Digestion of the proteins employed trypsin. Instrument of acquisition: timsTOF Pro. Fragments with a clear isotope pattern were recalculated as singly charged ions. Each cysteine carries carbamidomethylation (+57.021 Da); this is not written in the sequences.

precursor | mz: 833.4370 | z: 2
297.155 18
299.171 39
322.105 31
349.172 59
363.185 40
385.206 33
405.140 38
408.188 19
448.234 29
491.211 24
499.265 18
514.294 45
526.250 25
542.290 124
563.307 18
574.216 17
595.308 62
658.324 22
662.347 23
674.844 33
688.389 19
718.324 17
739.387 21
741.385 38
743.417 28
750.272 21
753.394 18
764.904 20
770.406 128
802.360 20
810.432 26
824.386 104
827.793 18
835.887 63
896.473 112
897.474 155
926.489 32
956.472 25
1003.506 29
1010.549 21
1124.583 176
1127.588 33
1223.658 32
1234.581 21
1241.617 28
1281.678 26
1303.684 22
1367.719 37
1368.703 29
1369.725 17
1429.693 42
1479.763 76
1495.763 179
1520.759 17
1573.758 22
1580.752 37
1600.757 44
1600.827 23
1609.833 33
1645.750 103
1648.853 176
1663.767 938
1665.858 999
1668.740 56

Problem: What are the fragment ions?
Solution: 363.185 y3 +SEK; 526.250 y4 +Y; 896.473 y7 +GVK[hydroxyisobutyryl]; 1124.583 y9 +DI; 1223.658 y10 +V; 1367.719 y12 +SG; 1495.763 y13 +Q; 299.171 b3 +GLQ; 542.290 b6 +SGV; 770.406 b8 +DI; 926.489 b10 +GV; 1303.684 b12 +K[hydroxyisobutyryl]Y; 739.387 y13-H2O^2; 514.294 a6; 1665.858 prec; 385.206 internal GVDI

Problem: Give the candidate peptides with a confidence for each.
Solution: GLQSGVDIGVK[hydroxyisobutyryl]YSEK (confidence 90%)

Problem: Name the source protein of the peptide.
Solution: Calponin-2 (Cnn2, Q08093), residues 135 to 149.

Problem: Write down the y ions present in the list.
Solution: y3, y4, y7, y9, y10, y12 and y13.

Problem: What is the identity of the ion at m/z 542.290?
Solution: m/z 542.290, ion b6, the first 6 residues (GLQSGV), charge 1+.